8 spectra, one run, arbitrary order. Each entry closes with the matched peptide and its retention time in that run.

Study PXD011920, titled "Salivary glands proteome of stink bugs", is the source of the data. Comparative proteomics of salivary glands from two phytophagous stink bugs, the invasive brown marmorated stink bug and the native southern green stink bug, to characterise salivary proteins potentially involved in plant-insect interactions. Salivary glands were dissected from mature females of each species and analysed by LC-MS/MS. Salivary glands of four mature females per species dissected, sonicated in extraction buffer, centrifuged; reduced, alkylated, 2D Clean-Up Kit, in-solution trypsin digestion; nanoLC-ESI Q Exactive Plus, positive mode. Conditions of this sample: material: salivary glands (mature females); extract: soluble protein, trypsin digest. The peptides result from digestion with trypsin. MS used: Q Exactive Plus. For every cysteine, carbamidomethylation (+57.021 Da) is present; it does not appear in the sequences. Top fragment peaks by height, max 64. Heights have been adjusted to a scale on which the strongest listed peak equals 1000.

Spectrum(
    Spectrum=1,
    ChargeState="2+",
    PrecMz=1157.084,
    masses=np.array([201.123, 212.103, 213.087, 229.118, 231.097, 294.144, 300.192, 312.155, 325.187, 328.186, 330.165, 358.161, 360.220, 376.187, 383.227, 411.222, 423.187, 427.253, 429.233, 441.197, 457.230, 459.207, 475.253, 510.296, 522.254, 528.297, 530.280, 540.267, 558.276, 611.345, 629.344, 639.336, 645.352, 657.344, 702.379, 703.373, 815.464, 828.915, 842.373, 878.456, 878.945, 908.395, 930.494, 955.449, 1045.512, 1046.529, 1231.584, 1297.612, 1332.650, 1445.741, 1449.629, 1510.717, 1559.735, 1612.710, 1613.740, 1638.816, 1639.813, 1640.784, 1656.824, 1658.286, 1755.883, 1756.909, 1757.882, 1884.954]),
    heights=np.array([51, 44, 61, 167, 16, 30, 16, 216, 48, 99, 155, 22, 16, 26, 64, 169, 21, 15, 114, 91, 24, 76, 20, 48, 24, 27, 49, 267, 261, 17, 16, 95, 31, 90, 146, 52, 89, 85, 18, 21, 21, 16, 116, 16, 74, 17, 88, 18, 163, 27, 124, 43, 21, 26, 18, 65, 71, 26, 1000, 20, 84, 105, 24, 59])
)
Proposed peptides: {"ETVVEVPNITWDDIGGLDNVK": "99%"}
Identified fragments: 201.12 (int. TV), 212.10 (int. PN), 213.09 (b2-H2O+), 229.12 (int. VE), 231.10 (b2+), 300.19 (int. TVV), 312.16 (b3-H2O+), 325.19 (int. PNI), 328.19 (int. VVE), 330.17 (b3+), 360.22 (y3+), 411.22 (b4-H2O+), 427.25 (int. VVEV), 429.23 (b4+), 475.25 (y4+), 530.28 (a5+), 540.27 (b5-H2O+), 558.28 (b5+), 639.34 (b6-H2O+), 645.35 (y6+), 657.34 (b6+), 702.38 (y7+), 815.46 (y8+), 828.92 (y15++), 878.46 (y16++), 930.49 (y9+), 1045.51 (y10+), 1231.58 (y11+), 1332.65 (y12+), 1445.74 (y13+), 1638.82 (y15-H2O+), 1639.81 (y15-NH3+), 1656.82 (y15+), 1755.88 (y16+), 1884.95 (y17+)
Retention time: 53.3 min

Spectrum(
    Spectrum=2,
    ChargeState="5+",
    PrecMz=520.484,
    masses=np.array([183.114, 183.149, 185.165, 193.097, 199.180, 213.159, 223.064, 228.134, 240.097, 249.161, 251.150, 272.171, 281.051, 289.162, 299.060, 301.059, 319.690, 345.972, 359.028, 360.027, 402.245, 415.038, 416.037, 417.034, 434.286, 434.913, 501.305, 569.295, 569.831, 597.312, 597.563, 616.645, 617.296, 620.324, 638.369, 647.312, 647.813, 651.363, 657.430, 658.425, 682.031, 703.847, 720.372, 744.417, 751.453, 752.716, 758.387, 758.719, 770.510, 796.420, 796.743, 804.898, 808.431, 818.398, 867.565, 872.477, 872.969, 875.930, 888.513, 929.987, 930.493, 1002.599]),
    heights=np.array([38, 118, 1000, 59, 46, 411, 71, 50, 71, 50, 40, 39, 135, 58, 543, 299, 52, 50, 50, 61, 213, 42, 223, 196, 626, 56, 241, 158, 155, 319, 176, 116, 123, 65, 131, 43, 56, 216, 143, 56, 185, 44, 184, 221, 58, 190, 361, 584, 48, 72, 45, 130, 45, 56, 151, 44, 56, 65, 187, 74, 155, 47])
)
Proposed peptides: {"LVINDGKDGAQSVYHLHIHVLGGR": "99%"}
Identified fragments: 185.17 (a2+), 213.16 (b2+), 228.13 (int. IN), 251.15 (int. HL), 289.16 (y3+), 319.69 (y6++), 402.25 (y4+), 501.31 (y5+), 569.83 (y10++), 616.65 (b17+++), 620.32 (y17+++), 638.37 (y6+), 651.36 (y11++), 682.03 (y19+++), 720.37 (y20+++), 744.42 (y13++), 751.45 (y7+), 758.39 (y21+++), 758.72 (y21+++ 13C), 808.43 (y14++), 872.48 (y16++), 888.51 (y8+), 929.99 (y17++), 930.49 (y17++ 13C)
Retention time: 32.7 min

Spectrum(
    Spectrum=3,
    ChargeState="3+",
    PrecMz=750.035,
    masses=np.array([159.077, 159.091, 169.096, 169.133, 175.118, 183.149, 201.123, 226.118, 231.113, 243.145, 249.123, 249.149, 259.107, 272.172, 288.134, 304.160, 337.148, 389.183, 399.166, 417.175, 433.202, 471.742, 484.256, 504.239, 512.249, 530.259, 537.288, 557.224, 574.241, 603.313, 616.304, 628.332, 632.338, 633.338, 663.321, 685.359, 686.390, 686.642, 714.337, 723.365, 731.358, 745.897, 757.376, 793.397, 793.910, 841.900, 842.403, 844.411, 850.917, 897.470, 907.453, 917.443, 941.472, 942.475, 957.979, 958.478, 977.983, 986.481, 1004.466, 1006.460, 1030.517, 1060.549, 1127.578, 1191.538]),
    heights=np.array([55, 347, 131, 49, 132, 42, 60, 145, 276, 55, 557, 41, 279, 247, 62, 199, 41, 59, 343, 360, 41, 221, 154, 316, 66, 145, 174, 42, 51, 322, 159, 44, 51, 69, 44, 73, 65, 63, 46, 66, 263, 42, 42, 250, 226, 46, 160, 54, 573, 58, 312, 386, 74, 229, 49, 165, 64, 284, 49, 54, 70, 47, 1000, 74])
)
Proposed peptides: {"EFGTIDSENKPIWQVAEER": "99%"}
Identified fragments: 159.08 (int. GT), 159.09 (imm(W)), 175.12 (y1+), 243.15 (int. NK), 249.12 (a2+), 259.11 (b2-H2O+), 304.16 (y2+), 417.18 (b4-H2O+), 433.20 (y3+), 504.24 (y4+), 530.26 (b5-H2O+), 603.31 (y5+), 628.33 (y10++), 685.36 (y11++), 714.34 (y6-NH3+), 731.36 (y6+), 793.40 (y13++), 841.90 (y14-H2O++), 842.40 (y14-NH3++), 850.92 (y14++), 907.45 (y15++), 917.44 (y7+), 957.98 (y16++), 977.98 (y17-NH3++), 986.48 (y17++), 1030.52 (y8+), 1127.58 (y9+)
Retention time: 39.6 min

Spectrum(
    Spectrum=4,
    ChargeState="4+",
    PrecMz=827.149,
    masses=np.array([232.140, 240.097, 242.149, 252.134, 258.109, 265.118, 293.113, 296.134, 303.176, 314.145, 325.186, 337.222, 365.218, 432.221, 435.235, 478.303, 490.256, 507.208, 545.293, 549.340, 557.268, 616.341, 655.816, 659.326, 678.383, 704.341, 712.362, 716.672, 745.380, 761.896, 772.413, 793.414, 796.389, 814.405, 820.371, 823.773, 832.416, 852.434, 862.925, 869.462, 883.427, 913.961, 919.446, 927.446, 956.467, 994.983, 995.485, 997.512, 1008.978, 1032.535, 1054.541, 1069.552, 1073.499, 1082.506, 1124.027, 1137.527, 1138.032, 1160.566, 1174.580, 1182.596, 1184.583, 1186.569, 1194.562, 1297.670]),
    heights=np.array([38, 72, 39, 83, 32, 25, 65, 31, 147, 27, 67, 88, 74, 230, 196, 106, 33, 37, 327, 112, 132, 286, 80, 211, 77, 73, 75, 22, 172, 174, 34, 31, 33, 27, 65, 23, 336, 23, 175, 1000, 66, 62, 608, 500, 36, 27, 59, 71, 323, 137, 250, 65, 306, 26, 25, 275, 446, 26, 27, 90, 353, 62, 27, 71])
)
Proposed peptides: {"ARVDDFPLCVHLVSDEYEQLSSEALEAGR": "99%"}
Identified fragments: 232.14 (y2+), 240.10 (int. EQ-H2O), 242.15 (int. QL), 258.11 (int. EQ), 265.12 (int. EY-CO), 293.11 (int. EY), 303.18 (y3+), 432.22 (y4+), 557.27 (b5+), 616.34 (y6+), 655.82 (b11++), 704.34 (b6+), 712.36 (b12++), 745.38 (y7+), 761.90 (b13++), 796.39 (b20+++), 814.41 (y8-H2O+), 832.42 (y8+), 862.93 (b15++), 919.45 (y9+), 927.45 (b16++), 1008.98 (b17++), 1032.54 (y10+), 1073.50 (b18++), 1137.53 (b19++), 1138.03 (b19++ 13C)
Likely also present: GPPILAEDYLDIQGQPINPWSR (3+), giving 252.13 (b3+), 365.22 (b4+), 478.30 (b5+), 549.34 (b6+), 659.33 (y5+), 678.38 (b7+), 772.41 (y6+), 793.41 (b8+), 869.46 (y7+), 956.47 (b9+), 1054.54 (y9+), 1069.55 (b10+), 1182.60 (y10+), 1184.58 (b11+), 1297.67 (b12+)
Retention time: 54.7 min

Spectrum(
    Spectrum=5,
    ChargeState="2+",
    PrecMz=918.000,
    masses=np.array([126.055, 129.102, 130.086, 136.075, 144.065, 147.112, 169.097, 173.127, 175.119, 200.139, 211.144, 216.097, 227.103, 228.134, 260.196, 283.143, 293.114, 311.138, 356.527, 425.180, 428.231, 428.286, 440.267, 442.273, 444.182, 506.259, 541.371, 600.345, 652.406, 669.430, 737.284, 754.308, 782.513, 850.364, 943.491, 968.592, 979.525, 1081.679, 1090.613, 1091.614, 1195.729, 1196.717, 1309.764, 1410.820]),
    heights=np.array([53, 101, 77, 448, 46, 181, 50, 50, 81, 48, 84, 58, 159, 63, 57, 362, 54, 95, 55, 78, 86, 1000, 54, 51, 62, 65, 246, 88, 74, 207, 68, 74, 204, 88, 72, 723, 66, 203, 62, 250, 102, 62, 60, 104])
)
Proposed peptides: {"YFNTNNIWIQLPAIK": "99%"}
Identified fragments: 129.10 (y1-H2O+), 130.09 (y1-NH3+), 136.08 (imm(Y)), 147.11 (y1+), 169.10 (int. PA), 200.14 (int. NI-CO), 211.14 (int. LP), 216.10 (int. NT), 228.13 (int. NI), 260.20 (y2+), 283.14 (a2+), 311.14 (b2+), 425.18 (b3+), 428.23 (int. WIQ), 428.29 (y4+), 444.18 (int. NTNN), 541.37 (y5+), 652.41 (y6-NH3+), 669.43 (y6+), 737.28 (b6-NH3+), 754.31 (b6+), 782.51 (y7+), 850.36 (b7-NH3+), 968.59 (y8+), 1081.68 (y9+), 1195.73 (y10+), 1309.76 (y11+), 1410.82 (y12+)
Retention time: 54.9 min

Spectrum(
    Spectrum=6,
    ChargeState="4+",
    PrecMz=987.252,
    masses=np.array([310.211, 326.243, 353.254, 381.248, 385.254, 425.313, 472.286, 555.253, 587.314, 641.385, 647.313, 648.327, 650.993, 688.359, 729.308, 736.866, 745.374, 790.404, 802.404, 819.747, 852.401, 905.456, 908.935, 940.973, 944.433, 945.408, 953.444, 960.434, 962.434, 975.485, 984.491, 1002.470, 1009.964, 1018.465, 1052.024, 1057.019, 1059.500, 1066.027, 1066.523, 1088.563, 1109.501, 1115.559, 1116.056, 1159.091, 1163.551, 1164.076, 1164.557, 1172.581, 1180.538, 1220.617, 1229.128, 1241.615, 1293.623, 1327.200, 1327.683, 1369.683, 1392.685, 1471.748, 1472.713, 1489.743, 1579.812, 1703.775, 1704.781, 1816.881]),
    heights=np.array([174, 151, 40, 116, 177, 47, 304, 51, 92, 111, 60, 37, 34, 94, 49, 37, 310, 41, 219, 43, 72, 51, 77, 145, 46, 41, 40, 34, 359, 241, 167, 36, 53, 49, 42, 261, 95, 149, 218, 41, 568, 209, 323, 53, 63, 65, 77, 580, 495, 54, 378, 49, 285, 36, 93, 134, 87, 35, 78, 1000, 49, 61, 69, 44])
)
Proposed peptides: {"LLVVTDPHNDHQPITEASYVNIPVIAFCNTDSPLR": "99%"}
Identified fragments: 310.21 (int. IPV), 326.24 (b3+), 381.25 (int. PVIA), 385.25 (y3+), 425.31 (b4+), 472.29 (y4+), 555.25 (y9++), 587.31 (y5+), 641.39 (b6+), 647.31 (y11++), 688.36 (y6+), 729.31 (int. PHNDHQ), 736.87 (y13-NH3++), 745.37 (y13++), 790.40 (b14++), 802.40 (y7+), 819.75 (b22+++), 905.46 (b16++), 940.97 (b17++), 944.43 (y8-H2O+), 945.41 (y8-NH3+), 962.43 (y8+), 975.49 (b18-H2O++), 984.49 (b18++), 1057.02 (b19-H2O++), 1066.03 (b19++), 1066.52 (b19++ 13C), 1109.50 (y9+), 1115.56 (b20++), 1116.06 (b20++ 13C), 1164.08 (b21-NH3++), 1172.58 (b21++), 1180.54 (y10+), 1220.62 (b22-NH3++), 1229.13 (b22++), 1241.62 (b11+), 1293.62 (y11+), 1369.68 (b12+), 1392.69 (y12+), 1471.75 (y13-H2O+), 1472.71 (y13-NH3+), 1489.74 (y13+), 1579.81 (b14+)
Retention time: 53.0 min

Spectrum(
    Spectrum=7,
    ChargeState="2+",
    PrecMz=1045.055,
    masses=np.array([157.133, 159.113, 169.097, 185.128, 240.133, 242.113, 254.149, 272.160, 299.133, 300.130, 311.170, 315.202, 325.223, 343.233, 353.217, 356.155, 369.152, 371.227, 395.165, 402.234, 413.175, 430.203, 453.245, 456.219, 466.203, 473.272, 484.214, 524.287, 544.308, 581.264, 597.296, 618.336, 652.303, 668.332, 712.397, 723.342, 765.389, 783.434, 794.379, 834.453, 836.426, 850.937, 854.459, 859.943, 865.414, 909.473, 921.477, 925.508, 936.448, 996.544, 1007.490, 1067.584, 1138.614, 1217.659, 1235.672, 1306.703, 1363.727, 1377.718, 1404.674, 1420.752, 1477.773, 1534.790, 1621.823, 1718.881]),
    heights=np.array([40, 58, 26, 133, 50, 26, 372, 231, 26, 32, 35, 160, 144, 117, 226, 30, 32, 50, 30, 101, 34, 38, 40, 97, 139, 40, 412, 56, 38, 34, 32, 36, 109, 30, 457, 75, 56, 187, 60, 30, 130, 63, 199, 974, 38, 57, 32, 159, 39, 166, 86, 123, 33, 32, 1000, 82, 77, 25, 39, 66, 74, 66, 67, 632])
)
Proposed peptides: {"LASVPSGGGGAPAAAAAAPAAASPAK": "99%"}
Identified fragments: 157.13 (a2+), 169.10 (int. AP), 185.13 (b2+), 240.13 (int. APA), 242.11 (int. PSG), 254.15 (b3-H2O+), 272.16 (b3+), 299.13 (int. PSGG), 311.17 (int. APAA), 315.20 (y3+), 343.23 (a4+), 353.22 (b4-H2O+), 356.16 (int. PSGGG), 371.23 (b4+), 402.23 (y4+), 413.18 (int. PSGGGG), 453.25 (int. PAAAAA), 473.27 (y5+), 544.31 (y6+), 618.34 (y15++), 712.40 (y8+), 765.39 (b10-H2O+), 783.43 (y9+), 836.43 (b11-H2O+), 850.94 (y22-H2O++), 859.94 (y22++), 909.47 (y23++), 925.51 (y11+), 996.54 (y12+), 1067.58 (y13+), 1138.61 (y14+), 1217.66 (y15-H2O+), 1235.67 (y15+), 1306.70 (y16+), 1363.73 (y17+), 1377.72 (b18+), 1420.75 (y18+), 1477.77 (y19+), 1534.79 (y20+), 1621.82 (y21+), 1718.88 (y22+)
Retention time: 24.1 min

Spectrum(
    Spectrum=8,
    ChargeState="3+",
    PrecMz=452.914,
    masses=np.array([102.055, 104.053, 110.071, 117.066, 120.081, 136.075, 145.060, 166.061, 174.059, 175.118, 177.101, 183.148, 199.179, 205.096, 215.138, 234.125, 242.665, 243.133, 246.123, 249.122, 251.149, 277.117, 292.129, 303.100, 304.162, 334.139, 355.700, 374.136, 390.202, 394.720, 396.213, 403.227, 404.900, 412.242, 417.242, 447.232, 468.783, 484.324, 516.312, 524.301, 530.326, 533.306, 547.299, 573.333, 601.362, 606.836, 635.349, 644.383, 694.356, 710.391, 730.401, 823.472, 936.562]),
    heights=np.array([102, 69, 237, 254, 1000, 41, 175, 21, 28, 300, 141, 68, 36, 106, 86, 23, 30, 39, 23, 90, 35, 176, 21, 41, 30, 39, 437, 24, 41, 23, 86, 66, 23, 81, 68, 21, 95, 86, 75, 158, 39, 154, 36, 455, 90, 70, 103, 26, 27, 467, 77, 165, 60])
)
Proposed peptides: {"SGFEIIHGLLDR": "99%"}
Identified fragments: 102.06 (imm(E)), 110.07 (imm(H)), 117.07 (a2+), 120.08 (imm(F)), 145.06 (b2+), 175.12 (y1+), 177.10 (int. GF-CO), 205.10 (int. GF), 215.14 (int. EI-CO), 243.13 (int. EI), 249.12 (int. FE-CO), 251.15 (int. IH), 277.12 (int. FE), 292.13 (b3+), 334.14 (int. GFE), 355.70 (y6++), 390.20 (int. FEI), 403.23 (y3+), 412.24 (y7++), 447.23 (precursor-NH3+++), 468.78 (y8++), 516.31 (y4+), 524.30 (y9-H2O++), 533.31 (y9++), 573.33 (y5+), 606.84 (y10++), 635.35 (y11++), 710.39 (y6+), 823.47 (y7+), 936.56 (y8+)
Retention time: 45.1 min